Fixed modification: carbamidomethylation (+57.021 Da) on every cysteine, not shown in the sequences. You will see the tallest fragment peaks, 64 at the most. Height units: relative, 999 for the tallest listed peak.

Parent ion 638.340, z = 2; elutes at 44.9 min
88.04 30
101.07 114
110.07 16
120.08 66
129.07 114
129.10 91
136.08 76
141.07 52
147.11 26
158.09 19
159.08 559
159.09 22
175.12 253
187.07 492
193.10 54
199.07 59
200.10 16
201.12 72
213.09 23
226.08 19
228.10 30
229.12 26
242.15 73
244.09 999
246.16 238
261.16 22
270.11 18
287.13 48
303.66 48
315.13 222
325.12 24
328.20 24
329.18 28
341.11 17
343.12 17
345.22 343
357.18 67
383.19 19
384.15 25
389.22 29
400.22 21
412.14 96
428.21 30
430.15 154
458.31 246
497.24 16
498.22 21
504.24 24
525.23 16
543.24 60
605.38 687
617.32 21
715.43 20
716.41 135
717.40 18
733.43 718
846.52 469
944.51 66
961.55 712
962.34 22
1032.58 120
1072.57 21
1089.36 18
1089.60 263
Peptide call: DAGADLQFIVAR - 0.99
Modifications: none | Formula: C56H90N16O18 | Monoisotopic mass: 1274.6619 Da | Share of listed intensity explained: 89% | Residues the ladder does not order: D1-A2
What each peak is:
ion	m/z
b3	244.09
y6	733.43
y8	961.55
y5	605.38
a2	159.08
b2	187.07
y7	846.52
y3	345.22
y10	1089.60
y1	175.12
y4	458.31
y2	246.16
b4	315.13
b5	430.15
y6-NH3	716.41
y9	1032.58
internal AG	129.07
immonium Q	101.07
b5-H2O	412.14
internal LQ	242.15
internal DLQ	357.18
immonium F	120.08
y8-NH3	944.51
b6	543.24
a4	287.13
a1	88.04
internal ADLQ	428.21
internal LQF	389.22
y3-NH3	328.20
internal FI	261.16
y10-NH3	1072.57
y1-NH3	158.09
b3-H2O	226.08
b6-H2O	525.23
internal AGA	200.10

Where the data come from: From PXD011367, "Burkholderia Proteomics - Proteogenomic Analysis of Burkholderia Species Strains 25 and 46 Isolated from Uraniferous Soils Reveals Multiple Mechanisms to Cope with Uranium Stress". In terms of species, the sample is from Burkholderia sp. H5.7(2011). Sample conditions: strain: SRS-46; genome: SAMN08567954; material: cells; treatment: uranyl nitrate; dose: 1000 µM uranium; time: 1 day; medium: 4 M medium with 0.04% yeast extract. Proteins were proteolysed with trypsin. Acquired on Q Exactive.